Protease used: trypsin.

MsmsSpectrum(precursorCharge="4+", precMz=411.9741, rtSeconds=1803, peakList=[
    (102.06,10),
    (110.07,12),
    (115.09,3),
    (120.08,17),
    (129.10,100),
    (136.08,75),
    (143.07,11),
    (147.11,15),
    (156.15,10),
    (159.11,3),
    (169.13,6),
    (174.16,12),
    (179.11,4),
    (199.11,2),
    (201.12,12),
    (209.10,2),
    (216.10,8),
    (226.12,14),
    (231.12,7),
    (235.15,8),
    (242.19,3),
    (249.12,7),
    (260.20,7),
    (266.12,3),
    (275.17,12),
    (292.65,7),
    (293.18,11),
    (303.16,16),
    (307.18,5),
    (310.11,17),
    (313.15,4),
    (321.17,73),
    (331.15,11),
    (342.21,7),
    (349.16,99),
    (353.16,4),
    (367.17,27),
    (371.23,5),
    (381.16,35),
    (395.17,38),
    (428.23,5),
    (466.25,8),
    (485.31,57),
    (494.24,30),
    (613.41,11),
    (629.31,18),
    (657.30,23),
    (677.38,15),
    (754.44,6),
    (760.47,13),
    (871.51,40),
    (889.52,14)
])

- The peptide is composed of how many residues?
  Length: 14 residues.

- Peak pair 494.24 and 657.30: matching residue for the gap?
  Here the gap is 163.06, a match for tyrosine (Y) with its residue mass of 163.06.

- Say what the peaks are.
  147.11: y1 +K; 260.20: y2 +L; 485.31: y4 +PQ; 613.41: y5 +K; 760.47: y6 +F; 889.52: y7 +E; 310.11: b3 +DGH; 381.16: b4 +A; 494.24: b5 +L; 657.30: b6 +Y; 129.10: y1-H2O; 242.19: y2-H2O; 371.23: y3-NH3; 871.51: y7-H2O; 353.16: a4; 629.31: a6; 209.10: HA internal; 226.12: PQ internal; 266.12: GHA internal; 102.06: Imm-E; 110.07: Imm-H; 120.08: Imm-F; 136.08: Imm-Y

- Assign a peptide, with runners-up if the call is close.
  DGHALYVEFKPQLK (near certain, 99%)

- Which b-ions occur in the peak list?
  b3, b4, b5 and b6.

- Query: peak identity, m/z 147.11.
  The identity of the m/z 147.11 peak is y1: the last residue (K), charge 1+.

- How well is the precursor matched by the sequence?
  Against the calculated m/z of 411.9741, the error is +0.1 ppm.